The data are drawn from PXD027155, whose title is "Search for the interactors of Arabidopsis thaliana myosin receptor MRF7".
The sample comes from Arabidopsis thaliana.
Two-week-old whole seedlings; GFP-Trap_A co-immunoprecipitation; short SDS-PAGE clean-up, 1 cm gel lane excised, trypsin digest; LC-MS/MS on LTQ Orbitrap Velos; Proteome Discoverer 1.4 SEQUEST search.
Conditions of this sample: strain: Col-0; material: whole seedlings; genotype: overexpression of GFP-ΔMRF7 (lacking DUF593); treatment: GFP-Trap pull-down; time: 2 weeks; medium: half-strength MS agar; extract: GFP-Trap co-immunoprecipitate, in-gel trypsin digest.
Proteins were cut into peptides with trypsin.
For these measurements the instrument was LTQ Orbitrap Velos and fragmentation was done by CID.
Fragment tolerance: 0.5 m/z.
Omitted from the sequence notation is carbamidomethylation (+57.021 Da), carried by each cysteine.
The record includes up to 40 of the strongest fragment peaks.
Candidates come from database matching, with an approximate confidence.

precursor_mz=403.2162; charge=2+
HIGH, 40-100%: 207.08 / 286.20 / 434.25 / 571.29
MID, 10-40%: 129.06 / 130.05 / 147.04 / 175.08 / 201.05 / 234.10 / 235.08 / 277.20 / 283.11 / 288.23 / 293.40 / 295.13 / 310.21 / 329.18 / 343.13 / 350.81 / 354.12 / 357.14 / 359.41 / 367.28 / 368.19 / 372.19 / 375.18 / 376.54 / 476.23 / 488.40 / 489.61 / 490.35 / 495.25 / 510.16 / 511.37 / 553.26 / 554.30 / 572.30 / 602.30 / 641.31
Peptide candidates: {"SFHTVSK": "very strong"}
Modifications: none | Chemical formula: C36H56N10O11 | Mass error: +6.0 ppm | Explained intensity: 45% | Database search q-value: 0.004 | Peptide ends: one end was not made by the enzyme | Residues whose order the peaks leave open: S1-F2, T4-V5
Assigned peaks: 129.06 -> y1-H2O, 147.04 -> y1, 207.08 -> a2, 234.10 -> y2, 235.08 -> b2, 286.20 -> y5^2, 354.12 -> b3-H2O, 372.19 -> b3, 434.25 -> y4, 571.29 -> y5, 641.31 -> b6-H2O